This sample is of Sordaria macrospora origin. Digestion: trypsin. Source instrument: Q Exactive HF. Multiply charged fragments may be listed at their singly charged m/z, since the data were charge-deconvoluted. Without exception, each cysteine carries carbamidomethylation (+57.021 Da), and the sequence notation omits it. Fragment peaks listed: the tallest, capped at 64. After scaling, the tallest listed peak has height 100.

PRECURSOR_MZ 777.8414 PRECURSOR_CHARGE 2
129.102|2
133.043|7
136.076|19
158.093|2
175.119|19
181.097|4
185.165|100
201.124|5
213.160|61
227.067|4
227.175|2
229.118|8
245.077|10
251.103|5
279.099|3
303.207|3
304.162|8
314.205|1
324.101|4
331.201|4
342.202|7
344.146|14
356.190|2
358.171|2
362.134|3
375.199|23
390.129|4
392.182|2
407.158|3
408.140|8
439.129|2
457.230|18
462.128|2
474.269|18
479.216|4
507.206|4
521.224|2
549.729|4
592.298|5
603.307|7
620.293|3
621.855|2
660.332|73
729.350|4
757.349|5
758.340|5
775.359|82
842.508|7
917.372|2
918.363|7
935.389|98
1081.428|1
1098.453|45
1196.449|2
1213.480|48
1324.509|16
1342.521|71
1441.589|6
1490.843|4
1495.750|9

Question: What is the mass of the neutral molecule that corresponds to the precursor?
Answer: Multiplying (m/z − 1.00728) by 2 gives a neutral mass of 1553.668 Da.

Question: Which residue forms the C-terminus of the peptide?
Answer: Residue: arginine (R).

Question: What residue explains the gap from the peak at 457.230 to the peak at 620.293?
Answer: The spacing of 163.063 matches tyrosine (Y), whose residue mass is 163.063.

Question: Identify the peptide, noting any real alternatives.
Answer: IVEDYCN(+0.98)GEVAER
Certainty: 0.99

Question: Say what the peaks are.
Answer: 133.04 = C(cam) immonium | 136.08 = Y immonium | 158.09 = y1-NH3 | 175.12 = y1 | 185.17 = a2 | 201.12 = int(VE-CO) | 213.16 = b2 | 227.07 = int(ED-H2O) | 229.12 = int(VE) | 245.08 = int(ED) | 251.10 = int(DY-CO) | 279.10 = int(DY) | 304.16 = y2 | 314.21 = a3 | 324.10 = int(YC) | 342.20 = b3 | 344.15 = int(VED) | 358.17 = y3-NH3 | 375.20 = y3 | 390.13 = int(EDY-H2O) | 408.14 = int(EDY) | 439.13 = int(DYC) | 457.23 = b4 | 462.13 = int(CN(+0.98)GE) | 474.27 = y4 | 507.21 = int(VEDY) | 549.73 = y9++ | 592.30 = a5 | 603.31 = y5 | 620.29 = b5 | 660.33 = y6 | 757.35 = y7-H2O | 775.36 = y7 | 917.37 = y8-H2O | 918.36 = y8-NH3 | 935.39 = y8 | 1098.45 = y9 | 1196.45 = y10-NH3 | 1213.48 = y10 | 1324.51 = y11-H2O | 1342.52 = y11 | 1441.59 = y12